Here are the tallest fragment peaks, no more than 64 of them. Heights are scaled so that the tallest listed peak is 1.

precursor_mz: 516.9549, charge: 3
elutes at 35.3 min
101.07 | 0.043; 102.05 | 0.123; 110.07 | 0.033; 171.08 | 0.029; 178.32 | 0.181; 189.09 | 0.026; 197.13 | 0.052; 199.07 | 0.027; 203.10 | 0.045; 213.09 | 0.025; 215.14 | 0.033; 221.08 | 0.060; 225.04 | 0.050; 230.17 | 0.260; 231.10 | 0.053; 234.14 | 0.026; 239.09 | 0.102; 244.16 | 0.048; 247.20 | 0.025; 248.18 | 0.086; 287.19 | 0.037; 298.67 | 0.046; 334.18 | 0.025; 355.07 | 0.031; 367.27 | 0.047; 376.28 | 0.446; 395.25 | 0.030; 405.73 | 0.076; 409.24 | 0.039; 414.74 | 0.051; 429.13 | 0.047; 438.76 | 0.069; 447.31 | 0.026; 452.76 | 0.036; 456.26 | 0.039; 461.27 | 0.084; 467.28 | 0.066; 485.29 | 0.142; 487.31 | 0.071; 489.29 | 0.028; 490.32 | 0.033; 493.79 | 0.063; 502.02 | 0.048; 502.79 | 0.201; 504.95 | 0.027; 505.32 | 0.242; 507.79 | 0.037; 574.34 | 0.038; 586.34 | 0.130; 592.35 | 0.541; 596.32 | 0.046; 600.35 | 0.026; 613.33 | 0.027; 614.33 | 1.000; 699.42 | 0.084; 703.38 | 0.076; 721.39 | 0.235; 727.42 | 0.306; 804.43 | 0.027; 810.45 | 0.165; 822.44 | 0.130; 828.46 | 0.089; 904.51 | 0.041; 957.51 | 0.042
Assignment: [+229.1629]-GPTELTESQ[+0.9840]K[+229.1629], probability 0.99
PTMs: a TMT 6/10/11-plex tag on the N-terminus, deamidation on Q9 and a TMT 6/10/11-plex tag on K10
Calculated mass: 1547.8448 Da
Mass error: -1.3 ppm
From protein: Titin (Ttn, A2ASS6)
Taxon: Mus musculus
Annotated peaks:
101.07 | 0.043 <none>; 102.05 | 0.123 <Imm-E>; 110.07 | 0.033 <none>; 171.08 | 0.029 <none>; 178.32 | 0.181 <none>; 189.09 | 0.026 <none>; 197.13 | 0.052 <internal-LT-H2O>; 199.07 | 0.027 <none>; 203.10 | 0.045 <internal-TE-CO>; 213.09 | 0.025 <internal-TE-H2O>; 215.14 | 0.033 <internal-LT>; 221.08 | 0.060 <none>; 225.04 | 0.050 <none>; 230.17 | 0.260 <whole tag>; 231.10 | 0.053 <internal-TE>; 234.14 | 0.026 <none>; 239.09 | 0.102 <none>; 244.16 | 0.048 <none>; 247.20 | 0.025 <none>; 248.18 | 0.086 <none>; 287.19 | 0.037 <b1>; 298.67 | 0.046 <none>; 334.18 | 0.025 <none>; 355.07 | 0.031 <none>; 367.27 | 0.047 <none>; 376.28 | 0.446 <y1>; 395.25 | 0.030 <none>; 405.73 | 0.076 <none>; 409.24 | 0.039 <none>; 414.74 | 0.051 <none>; 429.13 | 0.047 <none>; 438.76 | 0.069 <none>; 447.31 | 0.026 <none>; 452.76 | 0.036 <none>; 456.26 | 0.039 <none>; 461.27 | 0.084 <none>; 467.28 | 0.066 <b3-H2O>; 485.29 | 0.142 <b3>; 487.31 | 0.071 <y2-H2O>; 489.29 | 0.028 <none>; 490.32 | 0.033 <none>; 493.79 | 0.063 <none>; 502.02 | 0.048 <none>; 502.79 | 0.201 <none>; 504.95 | 0.027 <none>; 505.32 | 0.242 <y2>; 507.79 | 0.037 <none>; 574.34 | 0.038 <y3-H2O>; 586.34 | 0.130 <a4>; 592.35 | 0.541 <y3>; 596.32 | 0.046 <b4-H2O>; 600.35 | 0.026 <none>; 613.33 | 0.027 <none>; 614.33 | 1.000 <b4>; 699.42 | 0.084 <a5>; 703.38 | 0.076 <y4-H2O>; 721.39 | 0.235 <y4>; 727.42 | 0.306 <b5>; 804.43 | 0.027 <y5-H2O>; 810.45 | 0.165 <b6-H2O>; 822.44 | 0.130 <y5>; 828.46 | 0.089 <b6>; 904.51 | 0.041 <none>; 957.51 | 0.042 <b7>

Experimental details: Sample species: Mus musculus. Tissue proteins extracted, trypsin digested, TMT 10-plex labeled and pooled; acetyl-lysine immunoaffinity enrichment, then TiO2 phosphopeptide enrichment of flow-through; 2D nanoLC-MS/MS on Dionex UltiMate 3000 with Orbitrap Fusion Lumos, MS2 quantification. The sample: strain: C57BL/6J; material: quadriceps muscle; extract: TiO2 phosphopeptide enrichment (acetyl-lysine flow-through); sex: female; mixed groups: young, aged, aged + Corylin, pooled reference. Digestion protease: trypsin. Spectra were acquired on Orbitrap Fusion Lumos.